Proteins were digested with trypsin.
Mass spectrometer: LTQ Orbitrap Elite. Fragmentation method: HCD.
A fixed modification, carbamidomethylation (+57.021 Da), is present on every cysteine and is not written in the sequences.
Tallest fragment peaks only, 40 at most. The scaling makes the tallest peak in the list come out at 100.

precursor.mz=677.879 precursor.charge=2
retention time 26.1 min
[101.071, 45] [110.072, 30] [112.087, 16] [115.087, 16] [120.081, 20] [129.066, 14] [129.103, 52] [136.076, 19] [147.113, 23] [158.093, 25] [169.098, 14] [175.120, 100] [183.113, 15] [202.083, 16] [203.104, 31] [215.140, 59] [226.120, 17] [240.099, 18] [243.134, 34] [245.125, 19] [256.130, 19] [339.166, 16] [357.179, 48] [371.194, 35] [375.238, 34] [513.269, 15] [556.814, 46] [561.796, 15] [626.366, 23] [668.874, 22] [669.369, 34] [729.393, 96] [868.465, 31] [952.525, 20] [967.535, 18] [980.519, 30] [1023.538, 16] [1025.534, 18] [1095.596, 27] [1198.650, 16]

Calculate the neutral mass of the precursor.
The expression (m/z − 1.00728) × 2 evaluates to 1353.743 Da.

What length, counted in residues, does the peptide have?
Residues: 11.

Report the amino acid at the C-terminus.
R = arginine.

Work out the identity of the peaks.
y1 = 175.120, y3 = 375.238, y6 = 729.393, y9^2+ = 556.814, b2 = 243.134, b3 = 371.194, b5 = 626.366, b8 = 980.519, y1-17 = 158.093, y2-17 = 245.125, y7-17 = 868.465, y8-17 = 967.535, y9-17 = 1095.596, a2 = 215.140, a8 = 952.525, precursor-18^2+ = 668.874, precursor-17^2+ = 669.369, int(PQ) = 226.120, int(EQV-18) = 339.166, int(EQV) = 357.179, Imm-Q = 101.071, Imm-R-17 = 112.087

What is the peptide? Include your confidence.
LEQVRPQELSR
P(correct): 0.99
Other contenders: nothing close

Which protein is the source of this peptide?
Genetic suppressor element 1 (GSE1, Q14687), residues 952 to 962.

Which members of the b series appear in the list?
b2, b3, b5 and b8.

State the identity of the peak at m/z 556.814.
The peak at m/z 556.814 belongs to y9^2+, i.e. the last 9 residues (QVRPQELSR), charge 2+.

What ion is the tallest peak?
The identity of the m/z 175.120 peak is y1: the last residue (R), charge 1+.